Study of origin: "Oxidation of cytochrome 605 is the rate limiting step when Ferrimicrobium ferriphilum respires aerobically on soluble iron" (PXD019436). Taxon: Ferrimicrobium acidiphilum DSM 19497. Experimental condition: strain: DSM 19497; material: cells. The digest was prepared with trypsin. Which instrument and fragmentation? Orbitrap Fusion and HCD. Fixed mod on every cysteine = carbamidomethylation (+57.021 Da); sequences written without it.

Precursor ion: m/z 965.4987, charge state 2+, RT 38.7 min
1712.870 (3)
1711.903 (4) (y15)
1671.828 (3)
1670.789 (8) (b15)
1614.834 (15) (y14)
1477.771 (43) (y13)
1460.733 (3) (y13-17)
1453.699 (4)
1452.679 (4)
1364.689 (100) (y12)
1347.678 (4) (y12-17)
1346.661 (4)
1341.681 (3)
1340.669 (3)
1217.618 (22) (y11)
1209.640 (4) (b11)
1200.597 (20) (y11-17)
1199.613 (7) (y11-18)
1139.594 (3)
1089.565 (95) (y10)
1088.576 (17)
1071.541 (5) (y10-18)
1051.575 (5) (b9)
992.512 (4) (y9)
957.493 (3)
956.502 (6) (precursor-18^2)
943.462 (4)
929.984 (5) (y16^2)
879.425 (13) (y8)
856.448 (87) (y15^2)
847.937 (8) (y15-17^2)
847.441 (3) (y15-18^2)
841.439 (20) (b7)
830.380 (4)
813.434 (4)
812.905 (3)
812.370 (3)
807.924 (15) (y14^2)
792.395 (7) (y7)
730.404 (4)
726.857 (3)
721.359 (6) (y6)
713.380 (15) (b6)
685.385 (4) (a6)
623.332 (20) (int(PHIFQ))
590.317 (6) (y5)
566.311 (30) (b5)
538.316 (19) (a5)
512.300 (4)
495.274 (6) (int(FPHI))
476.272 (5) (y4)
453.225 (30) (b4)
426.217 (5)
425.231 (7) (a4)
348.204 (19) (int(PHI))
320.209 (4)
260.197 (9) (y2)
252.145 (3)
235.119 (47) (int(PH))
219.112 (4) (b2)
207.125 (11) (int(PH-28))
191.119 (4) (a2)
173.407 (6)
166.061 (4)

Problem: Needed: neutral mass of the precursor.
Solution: 1928.983 Da; that is (m/z − 1.00728) times 2.

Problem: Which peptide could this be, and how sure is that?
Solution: AFPHIFQPLSAMNSQ[+0.9840]IK (probable, 95%)

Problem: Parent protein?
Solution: Uncharacterized protein (FEAC_18960, A0A0D8FVY4), residues 647 to 663.

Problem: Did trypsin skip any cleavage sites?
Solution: There are none.